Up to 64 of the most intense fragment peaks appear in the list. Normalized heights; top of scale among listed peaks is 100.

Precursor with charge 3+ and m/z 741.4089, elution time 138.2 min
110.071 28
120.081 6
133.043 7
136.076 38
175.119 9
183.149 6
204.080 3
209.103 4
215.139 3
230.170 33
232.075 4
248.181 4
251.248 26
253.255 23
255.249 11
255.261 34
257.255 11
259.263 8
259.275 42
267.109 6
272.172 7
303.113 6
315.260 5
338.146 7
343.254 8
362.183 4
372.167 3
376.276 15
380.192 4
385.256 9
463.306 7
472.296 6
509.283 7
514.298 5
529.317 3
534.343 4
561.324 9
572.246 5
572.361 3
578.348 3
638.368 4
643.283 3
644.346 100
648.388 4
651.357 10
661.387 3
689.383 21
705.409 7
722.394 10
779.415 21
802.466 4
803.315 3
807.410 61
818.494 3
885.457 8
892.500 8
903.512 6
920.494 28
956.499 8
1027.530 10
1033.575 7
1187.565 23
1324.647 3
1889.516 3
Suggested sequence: (+229.16)-SPFQITVGESELGNASK(+229.16)
Match probability: 0.90
Alternatives: none in contention
Modifications: a TMT 6/10/11-plex tag on the N-terminus and a TMT 6/10/11-plex tag on K17
Formula: C92[13C]8H162N22[15N]2O32
Matched intensity: 16%
Species: Mytilus galloprovincialis
Peptide ends: one end was not made by the enzyme
Marked peaks: 120.081 -> immonium F, 230.170 -> intact tag, 376.276 -> y1, 463.306 -> y2, 534.343 -> y3, 561.324 -> b3, 648.388 -> y4, 661.387 -> a4, 689.383 -> b4, 705.409 -> y5, 802.466 -> b5, 818.494 -> y6, 903.512 -> b6

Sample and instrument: The specimen is from Mytilus galloprovincialis. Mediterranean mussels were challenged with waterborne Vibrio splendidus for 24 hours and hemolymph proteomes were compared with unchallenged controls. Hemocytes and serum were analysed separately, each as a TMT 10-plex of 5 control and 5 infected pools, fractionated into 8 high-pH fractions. Digestion of the proteins employed trypsin. The peptides were measured on LTQ Orbitrap Elite.